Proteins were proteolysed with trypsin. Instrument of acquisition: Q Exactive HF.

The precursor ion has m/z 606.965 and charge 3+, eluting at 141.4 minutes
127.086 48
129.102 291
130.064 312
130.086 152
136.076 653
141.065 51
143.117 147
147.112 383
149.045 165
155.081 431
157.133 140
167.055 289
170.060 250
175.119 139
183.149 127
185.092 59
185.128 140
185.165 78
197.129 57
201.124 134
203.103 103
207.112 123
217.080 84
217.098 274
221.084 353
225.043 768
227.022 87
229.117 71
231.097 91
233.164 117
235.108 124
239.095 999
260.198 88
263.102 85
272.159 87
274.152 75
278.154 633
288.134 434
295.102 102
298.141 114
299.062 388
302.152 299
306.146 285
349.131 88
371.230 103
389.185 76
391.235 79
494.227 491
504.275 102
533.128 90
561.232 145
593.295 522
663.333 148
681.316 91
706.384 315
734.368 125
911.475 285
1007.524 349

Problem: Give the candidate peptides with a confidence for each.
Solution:
#1 FSALFDMPGFLVSEMK 0.99

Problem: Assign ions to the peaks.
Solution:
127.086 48 unknown
129.102 291 y1-H2O
130.064 312 unknown
130.086 152 y1-NH3
136.076 653 unknown
141.065 51 unknown
143.117 147 unknown
147.112 383 y1
149.045 165 unknown
155.081 431 unknown
157.133 140 unknown
167.055 289 unknown
170.060 250 unknown
175.119 139 unknown
183.149 127 unknown
185.092 59 unknown
185.128 140 unknown
185.165 78 unknown
197.129 57 unknown
201.124 134 unknown
203.103 103 unknown
207.112 123 a2
217.080 84 unknown
217.098 274 b2-H2O
221.084 353 unknown
225.043 768 unknown
227.022 87 unknown
229.117 71 unknown
231.097 91 unknown
233.164 117 unknown
235.108 124 b2
239.095 999 unknown
260.198 88 unknown
263.102 85 unknown
272.159 87 int. SAL
274.152 75 unknown
278.154 633 y2
288.134 434 b3-H2O
295.102 102 unknown
298.141 114 unknown
299.062 388 unknown
302.152 299 int. PGF
306.146 285 b3
349.131 88 unknown
371.230 103 unknown
389.185 76 y3-H2O
391.235 79 unknown
494.227 491 y4
504.275 102 y9(2+)
533.128 90 unknown
561.232 145 unknown
593.295 522 y5
663.333 148 unknown
681.316 91 b6
706.384 315 y6
734.368 125 unknown
911.475 285 unknown
1007.524 349 y9

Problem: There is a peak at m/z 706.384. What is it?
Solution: m/z 706.384 is identified as y6, representing the last 6 residues (LVSEMK), charge 1+.

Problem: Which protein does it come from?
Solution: Serine hydroxymethyltransferase (GLYMA_08G108900, A0A0R0IUS1), residues 554 to 569; the same sequence is also encoded elsewhere (other genes: 8).

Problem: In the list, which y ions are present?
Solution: y1, y2, y4, y5, y6 and y9.

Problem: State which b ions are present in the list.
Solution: b2, b3 and b6.